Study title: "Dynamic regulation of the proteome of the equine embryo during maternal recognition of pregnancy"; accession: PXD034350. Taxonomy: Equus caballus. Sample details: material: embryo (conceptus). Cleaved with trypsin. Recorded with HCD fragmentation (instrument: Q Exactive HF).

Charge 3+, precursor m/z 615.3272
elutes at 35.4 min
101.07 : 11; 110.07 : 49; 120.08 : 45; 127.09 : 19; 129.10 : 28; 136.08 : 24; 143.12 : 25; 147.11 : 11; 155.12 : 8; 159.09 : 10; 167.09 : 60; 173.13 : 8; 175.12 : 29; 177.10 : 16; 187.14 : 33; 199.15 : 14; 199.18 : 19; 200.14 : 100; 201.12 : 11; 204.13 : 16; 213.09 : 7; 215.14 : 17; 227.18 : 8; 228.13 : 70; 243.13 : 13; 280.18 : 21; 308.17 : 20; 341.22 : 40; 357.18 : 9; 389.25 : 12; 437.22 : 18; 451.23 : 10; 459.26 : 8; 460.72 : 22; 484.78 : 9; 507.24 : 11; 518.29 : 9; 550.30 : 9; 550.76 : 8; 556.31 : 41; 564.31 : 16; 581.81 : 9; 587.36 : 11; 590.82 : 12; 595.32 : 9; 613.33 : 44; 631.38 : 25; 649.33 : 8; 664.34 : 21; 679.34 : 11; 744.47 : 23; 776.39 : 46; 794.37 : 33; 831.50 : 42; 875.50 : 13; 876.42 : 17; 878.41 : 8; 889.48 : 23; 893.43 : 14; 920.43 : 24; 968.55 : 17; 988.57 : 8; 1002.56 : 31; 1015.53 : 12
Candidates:
1. H[Carbamidomethyl]LEINPDHSIIETLR (55%)
2. [Carbamidomethyl]-HLEINPDHSIIETLR (15%)
3. other (30%)
Precursor neutral mass: 1842.960 Da
Fragment assignments (top candidate): 110.07 [H immonium], 167.09 [a1], 175.12 [y1], 280.18 [a2], 308.17 [b2], 357.18 [internal EIN], 389.25 [y3], 437.22 [b3], 484.78 [y8++], 507.24 [b8++], 518.29 [y4], 550.30 [b4], 550.76 [b9++], 581.81 [y10-H2O++], 590.82 [y10++], 631.38 [y5], 664.34 [b5], 744.47 [y6], 831.50 [y7], 876.42 [b7], 968.55 [y8]